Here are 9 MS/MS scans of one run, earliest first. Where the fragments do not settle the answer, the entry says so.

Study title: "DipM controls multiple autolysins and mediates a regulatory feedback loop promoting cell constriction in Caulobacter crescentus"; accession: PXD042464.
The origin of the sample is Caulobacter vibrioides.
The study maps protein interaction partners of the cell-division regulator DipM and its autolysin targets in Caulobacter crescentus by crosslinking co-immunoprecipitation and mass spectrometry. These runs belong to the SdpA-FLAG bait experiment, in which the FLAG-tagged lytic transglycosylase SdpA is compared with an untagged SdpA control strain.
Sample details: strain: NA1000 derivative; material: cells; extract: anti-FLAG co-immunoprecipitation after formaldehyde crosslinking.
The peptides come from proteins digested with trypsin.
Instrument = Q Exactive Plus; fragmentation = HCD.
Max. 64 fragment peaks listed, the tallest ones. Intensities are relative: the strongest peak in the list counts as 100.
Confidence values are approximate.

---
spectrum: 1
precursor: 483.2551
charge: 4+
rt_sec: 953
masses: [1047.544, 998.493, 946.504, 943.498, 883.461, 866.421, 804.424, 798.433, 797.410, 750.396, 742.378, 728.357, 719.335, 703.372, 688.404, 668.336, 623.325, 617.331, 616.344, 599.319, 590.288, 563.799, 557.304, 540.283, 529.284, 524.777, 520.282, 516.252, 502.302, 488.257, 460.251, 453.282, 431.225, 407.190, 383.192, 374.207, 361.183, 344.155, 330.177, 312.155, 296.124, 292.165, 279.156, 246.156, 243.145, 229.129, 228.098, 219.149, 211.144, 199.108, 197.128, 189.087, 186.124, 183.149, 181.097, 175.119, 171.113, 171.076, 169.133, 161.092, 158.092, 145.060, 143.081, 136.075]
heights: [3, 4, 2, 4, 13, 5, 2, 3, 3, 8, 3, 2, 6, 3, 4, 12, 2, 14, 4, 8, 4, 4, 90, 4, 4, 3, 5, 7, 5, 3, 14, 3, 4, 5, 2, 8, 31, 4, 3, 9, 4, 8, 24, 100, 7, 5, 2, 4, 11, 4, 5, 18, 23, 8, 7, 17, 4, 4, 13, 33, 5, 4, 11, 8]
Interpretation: TSGGKPLYKDPTQPVDAR 0.99
Calculated monoisotopic mass: 1928.9956 Da
Precursor error: -2.2 ppm
Share of listed intensity explained: 85%
Cleavages seen: 11 of 17
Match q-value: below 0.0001
Protein: beta-glucosidase (CCNA_03149, A0A0H3CBJ4)
Stretches of unproven order: T1-S2, G3-K5, P6-Y8, P11-T12
Ion assignments: 136.075: immonium Y; 145.060: int(SG); 158.092: y1-NH3+; 161.092: a2+; 169.133: int(PV-CO); 171.076: b2-H2O+; 171.113: int(PT-CO); 175.119: y1+; 181.097: y3++; 183.149: int(PL-CO); 186.124: int(GK); 189.087: b2+; 197.128: int(PV); 199.108: int(PT); 211.144: int(PL); 228.098: b3-H2O+; 229.129: y2-NH3+; 243.145: int(GGK); 246.156: y2+; 279.156: y5++; 292.165: int(YK); 312.155: int(PVD); 330.177: int(SGGK); 344.155: y3-NH3+; 361.183: y3+; 374.207: int(PLY); 383.192: int(PVDA); 407.190: int(YKD); 431.225: b5+; 460.251: y4+; 502.302: int(KPLY); 540.283: y5-NH3+; 557.304: y5+; 563.799: y10++; 617.331: int(PLYKD); 623.325: b12++; 668.336: y6-NH3+; 750.396: y13++; 804.424: b8+; 883.461: y8+; 998.493: y9+; 1047.544: b10+

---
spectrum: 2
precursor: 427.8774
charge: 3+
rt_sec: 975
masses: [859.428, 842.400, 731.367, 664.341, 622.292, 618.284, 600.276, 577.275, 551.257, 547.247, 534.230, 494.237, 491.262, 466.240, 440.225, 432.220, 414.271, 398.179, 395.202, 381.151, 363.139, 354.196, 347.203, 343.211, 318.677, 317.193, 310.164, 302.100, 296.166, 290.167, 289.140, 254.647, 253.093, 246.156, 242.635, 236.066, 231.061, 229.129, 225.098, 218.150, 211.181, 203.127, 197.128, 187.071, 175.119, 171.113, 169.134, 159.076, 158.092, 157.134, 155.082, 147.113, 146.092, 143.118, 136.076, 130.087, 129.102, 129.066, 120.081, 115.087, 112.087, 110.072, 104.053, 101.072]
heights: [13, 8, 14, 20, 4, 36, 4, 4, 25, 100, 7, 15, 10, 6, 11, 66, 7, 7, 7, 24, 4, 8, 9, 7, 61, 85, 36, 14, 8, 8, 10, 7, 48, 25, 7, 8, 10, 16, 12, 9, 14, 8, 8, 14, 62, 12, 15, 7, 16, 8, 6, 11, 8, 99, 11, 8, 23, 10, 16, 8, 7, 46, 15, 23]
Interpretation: GLDHQLADDAAR 0.99
Calculated monoisotopic mass: 1280.6109 Da
Precursor error: -0.4 ppm
Share of listed intensity explained: 67%
Cleavages seen: 9 of 11
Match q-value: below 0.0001
Protein: Acylamino-acid-releasing enzyme (CCNA_03355, A0A0H3CC42)
Stretches of unproven order: G1-L2, D3-H4
Ion assignments: 101.072: immonium Q; 110.072: immonium H; 112.087: immonium R-NH3; 143.118: a2+; 158.092: y1-NH3+; 159.076: int(AD-CO); 171.113: b2+; 175.119: y1+; 187.071: int(AD); 225.098: int(DH-CO); 229.129: y2-NH3+; 231.061: int(DD); 246.156: y2+; 253.093: int(DH); 302.100: int(ADD); 317.193: y3+; 381.151: int(DHQ); 432.220: y4+; 494.237: int(LDHQ); 534.230: b5-NH3+; 547.247: y5+; 551.257: b5+; 600.276: y6-H2O+; 618.284: y6+; 664.341: b6+; 731.367: y7+; 842.400: y8-NH3+; 859.428: y8+

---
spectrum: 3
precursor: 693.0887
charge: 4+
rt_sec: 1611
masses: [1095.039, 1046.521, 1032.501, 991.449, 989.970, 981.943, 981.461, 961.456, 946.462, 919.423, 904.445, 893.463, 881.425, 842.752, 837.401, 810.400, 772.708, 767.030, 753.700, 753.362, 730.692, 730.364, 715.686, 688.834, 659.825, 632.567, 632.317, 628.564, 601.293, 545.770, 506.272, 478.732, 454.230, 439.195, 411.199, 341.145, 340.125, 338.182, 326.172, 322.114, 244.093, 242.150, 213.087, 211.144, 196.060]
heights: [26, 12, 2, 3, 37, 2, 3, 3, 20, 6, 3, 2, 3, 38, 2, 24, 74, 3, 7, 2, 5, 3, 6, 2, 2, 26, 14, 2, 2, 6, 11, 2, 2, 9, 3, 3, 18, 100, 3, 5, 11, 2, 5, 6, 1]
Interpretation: GADPIGNGQLNREELDRAQANPDYR 0.90
Calculated monoisotopic mass: 2768.3226 Da
Precursor error: +1.1 ppm
Share of listed intensity explained: 64%
Cleavages seen: 8 of 24
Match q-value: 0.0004
Protein: Conserved hypothetical cytosolic protein (CCNA_03401, A0A0H3CET9)
Stretches of unproven order: G1-D3, G8-E14, L15-D16, R17-D23, Y24-R25
Ion assignments: 211.144: int(PI); 213.087: int(DP); 242.150: int(QL); 244.093: b3+; 326.172: int(DPI); 338.182: y2+; 341.145: b4+; 411.199: int(QANP); 454.230: b5+; 545.770: y9++; 632.317: y22++++; 632.567: y22++++ isotope; 659.825: y11++; 688.834: parent-NH3++++; 715.686: y18+++; 753.700: y19+++; 772.708: y20+++; 810.400: y21+++; 842.752: y22+++

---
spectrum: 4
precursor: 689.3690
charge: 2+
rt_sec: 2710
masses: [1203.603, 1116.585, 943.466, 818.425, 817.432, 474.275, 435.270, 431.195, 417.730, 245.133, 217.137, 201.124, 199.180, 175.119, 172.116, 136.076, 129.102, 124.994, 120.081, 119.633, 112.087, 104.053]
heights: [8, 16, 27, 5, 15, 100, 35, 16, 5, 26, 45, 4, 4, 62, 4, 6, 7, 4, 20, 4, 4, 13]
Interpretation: MLADIGARDLFR 0.90
Calculated monoisotopic mass: 1376.7235 Da
Precursor error: -0.0 ppm
Share of listed intensity explained: 91%
Cleavages seen: 5 of 11
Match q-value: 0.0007
Protein: Soluble lytic murein transglycosylase SdpA (sdpA, A0A0H3C7P1)
Stretches of unproven order: M1-L2, A3-D4, G6-D9, L10-F11
Ion assignments: 104.053: immonium M; 112.087: immonium R-NH3; 120.081: immonium F; 175.119: y1+; 217.137: a2+; 245.133: b2+; 417.730: y7++; 431.195: b4+; 435.270: y3+; 474.275: y8++; 817.432: y7-NH3+; 943.466: b9+; 1116.585: y10-NH3+; 1203.603: b11+

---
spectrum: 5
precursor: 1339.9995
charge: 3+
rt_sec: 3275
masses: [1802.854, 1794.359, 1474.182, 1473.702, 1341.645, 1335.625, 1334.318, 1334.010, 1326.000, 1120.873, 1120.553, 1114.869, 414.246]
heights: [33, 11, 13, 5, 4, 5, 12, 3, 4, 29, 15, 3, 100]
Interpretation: GYPLLDHHFTPRPGAAETAFVYSISRQESNFDPAAR 0.60
Ion assignments: 414.246: y4+; 1334.010: parent-H2O+++; 1334.318: parent-NH3+++; 1473.702: y13-NH3+; 1794.359: y32++; 1802.854: b32++

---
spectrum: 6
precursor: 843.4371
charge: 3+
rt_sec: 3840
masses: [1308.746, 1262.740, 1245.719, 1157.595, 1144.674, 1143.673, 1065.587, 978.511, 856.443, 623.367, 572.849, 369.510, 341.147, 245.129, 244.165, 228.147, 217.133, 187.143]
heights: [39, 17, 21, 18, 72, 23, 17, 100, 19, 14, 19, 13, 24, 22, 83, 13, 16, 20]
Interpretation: LTGGPFPFWGC(cam)PPKDALTTLQPK 0.60
Ion assignments: 187.143: a2+; 217.133: int(PF-CO); 244.165: y2+; 245.129: int(PF); 856.443: y15++; 978.511: y17++; 1157.595: y21++; 1308.746: y12+

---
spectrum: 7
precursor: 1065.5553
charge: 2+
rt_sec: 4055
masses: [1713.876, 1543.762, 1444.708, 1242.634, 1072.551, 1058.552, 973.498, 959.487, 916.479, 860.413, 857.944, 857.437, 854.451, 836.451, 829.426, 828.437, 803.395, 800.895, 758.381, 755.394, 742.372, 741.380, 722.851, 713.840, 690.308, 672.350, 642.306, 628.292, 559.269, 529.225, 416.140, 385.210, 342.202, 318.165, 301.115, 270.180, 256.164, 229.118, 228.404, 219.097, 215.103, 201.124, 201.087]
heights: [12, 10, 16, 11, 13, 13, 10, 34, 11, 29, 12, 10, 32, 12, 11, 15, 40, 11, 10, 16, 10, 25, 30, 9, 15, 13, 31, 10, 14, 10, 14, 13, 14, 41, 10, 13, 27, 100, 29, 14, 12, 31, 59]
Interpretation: VDGQDLLIMKESDVLGVVEA 0.98
Calculated monoisotopic mass: 2129.0926 Da
Precursor error: +1.6 ppm
Share of listed intensity explained: 45%
Cleavages seen: 10 of 19
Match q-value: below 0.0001
Protein: Co-chaperonin GroES (groES, B8H164)
Stretches of unproven order: V1-D2, G3-L6, M9-E11, S12-D13, L15-G16, E19-A20
Ion assignments: 201.087: y2-H2O+; 215.103: b2+; 219.097: y2+; 256.164: int(GVV); 270.180: int(VLG); 301.115: int(DGQ); 318.165: y3+; 342.202: int(DLL); 385.210: int(DVLG); 416.140: int(DGQD); 628.292: b6+; 713.840: b13-H2O++; 722.851: b13++; 741.380: b7+; 836.451: b8-H2O+; 854.451: b8+; 857.437: b16++; 857.944: b16++ isotope; 1242.634: b11+; 1543.762: b14+; 1713.876: b16+

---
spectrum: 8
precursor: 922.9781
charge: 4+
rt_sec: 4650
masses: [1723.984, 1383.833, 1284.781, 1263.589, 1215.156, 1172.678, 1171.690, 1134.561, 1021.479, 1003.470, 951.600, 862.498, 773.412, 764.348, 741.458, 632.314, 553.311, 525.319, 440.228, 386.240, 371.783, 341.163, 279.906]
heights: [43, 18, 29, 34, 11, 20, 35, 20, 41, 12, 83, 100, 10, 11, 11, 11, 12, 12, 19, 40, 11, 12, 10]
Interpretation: IIGSTDTEGFIEVAC(cam)SDGLPGWVLGYPIGVAKPAAK 0.90
Calculated monoisotopic mass: 3687.8858 Da
Precursor error: -0.7 ppm
Share of listed intensity explained: 84%
Cleavages seen: 10 of 35
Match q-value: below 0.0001
Protein: Uncharacterized protein (CCNA_00398, A0A0H3C6R0)
Stretches of unproven order: I1-F10, V13-L19, P20-W22, G25-Y26, P27-I28, G29-K32, P33-K36
Ion assignments: 341.163: int(PGW); 386.240: y4+; 440.228: int(PGWV); 553.311: int(PGWVL); 741.458: y8+; 862.498: y17++; 951.600: y10+; 1003.470: b10-H2O+; 1021.479: b10+; 1134.561: b11+; 1171.690: y12+; 1263.589: b12+; 1284.781: y13+; 1383.833: y14+; 1723.984: y17+

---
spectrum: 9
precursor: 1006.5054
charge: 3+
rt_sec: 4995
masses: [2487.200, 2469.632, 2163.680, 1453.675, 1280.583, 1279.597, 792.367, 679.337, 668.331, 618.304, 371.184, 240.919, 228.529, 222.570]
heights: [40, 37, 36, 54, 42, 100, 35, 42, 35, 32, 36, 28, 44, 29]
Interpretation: GDIDPGLLANDLVTAVSSPYNLSSGWAER 0.60
Ion assignments: 618.304: y5+; 668.331: b7+; 792.367: y7+; 1279.597: y11+; 1453.675: y13+